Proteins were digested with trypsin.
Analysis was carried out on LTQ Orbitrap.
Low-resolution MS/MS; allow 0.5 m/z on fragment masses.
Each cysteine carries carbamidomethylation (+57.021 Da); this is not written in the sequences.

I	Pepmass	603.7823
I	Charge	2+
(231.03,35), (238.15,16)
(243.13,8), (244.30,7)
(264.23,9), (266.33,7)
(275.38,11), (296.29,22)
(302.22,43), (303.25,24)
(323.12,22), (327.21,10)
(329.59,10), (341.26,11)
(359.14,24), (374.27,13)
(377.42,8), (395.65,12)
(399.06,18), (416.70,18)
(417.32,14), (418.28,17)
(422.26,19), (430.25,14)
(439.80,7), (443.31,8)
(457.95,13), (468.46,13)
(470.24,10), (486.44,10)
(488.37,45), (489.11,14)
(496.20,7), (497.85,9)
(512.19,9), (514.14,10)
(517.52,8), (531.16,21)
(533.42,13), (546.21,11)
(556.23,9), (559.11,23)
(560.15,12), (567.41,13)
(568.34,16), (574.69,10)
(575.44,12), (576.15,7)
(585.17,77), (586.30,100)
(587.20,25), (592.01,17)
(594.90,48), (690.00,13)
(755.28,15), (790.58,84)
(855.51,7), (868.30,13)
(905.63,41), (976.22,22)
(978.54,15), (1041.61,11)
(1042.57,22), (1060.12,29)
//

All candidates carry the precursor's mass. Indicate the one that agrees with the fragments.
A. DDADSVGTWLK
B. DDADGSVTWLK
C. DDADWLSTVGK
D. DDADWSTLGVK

Answer: D
Ion matches (b and y): 10 for A, 10 for B, 11 for C and 14 for D.

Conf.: 0.99
Peak labels: y5 at 517.52, y7 at 790.58, y8 at 905.63, b2 at 231.03, b3 at 302.22, b4 at 417.32, b4-18 at 399.06, b5-18 at 585.17, b10-18 at 1042.57, precursor-18^2 at 594.90